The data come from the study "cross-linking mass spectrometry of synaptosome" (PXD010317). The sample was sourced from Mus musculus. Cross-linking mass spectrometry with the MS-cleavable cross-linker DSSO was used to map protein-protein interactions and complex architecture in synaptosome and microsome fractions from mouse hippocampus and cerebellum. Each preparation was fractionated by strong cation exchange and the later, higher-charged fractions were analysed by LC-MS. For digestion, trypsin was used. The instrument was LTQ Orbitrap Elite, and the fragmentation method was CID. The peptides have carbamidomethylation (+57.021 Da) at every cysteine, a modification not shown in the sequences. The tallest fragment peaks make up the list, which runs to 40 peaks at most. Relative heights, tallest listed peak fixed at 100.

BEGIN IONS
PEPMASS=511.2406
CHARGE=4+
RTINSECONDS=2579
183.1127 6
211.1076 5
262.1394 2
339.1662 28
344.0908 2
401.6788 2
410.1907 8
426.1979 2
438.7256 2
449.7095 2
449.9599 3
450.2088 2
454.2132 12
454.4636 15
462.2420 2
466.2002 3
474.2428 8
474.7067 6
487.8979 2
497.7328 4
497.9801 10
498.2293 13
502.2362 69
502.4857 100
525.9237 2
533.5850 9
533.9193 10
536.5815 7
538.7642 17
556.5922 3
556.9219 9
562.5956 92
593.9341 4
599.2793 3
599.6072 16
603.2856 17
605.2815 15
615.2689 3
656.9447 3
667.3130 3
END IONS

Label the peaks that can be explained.
262.1394  y2 +DK
438.7256  y7++
474.2428  y8++ +A
538.7642  y9++ +E
603.2856  y10++ +E
667.3130  y11++ +Q
487.8979  y12+++ +Q
533.5850  y13+++ +H
562.5956  y14+++ +S
605.2815  y15+++ +Q
454.2132  y15++++
211.1076  b2-H2O
339.1662  b3-H2O
426.1979  b4-H2O
410.1907  b7-H2O++
474.7067  b8-H2O++
454.4636  y15++++ isotope
533.9193  y13+++ isotope

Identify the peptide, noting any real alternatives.
EVQSHQQEEASRELEDK
Match confidence: very high
Other possibilities: none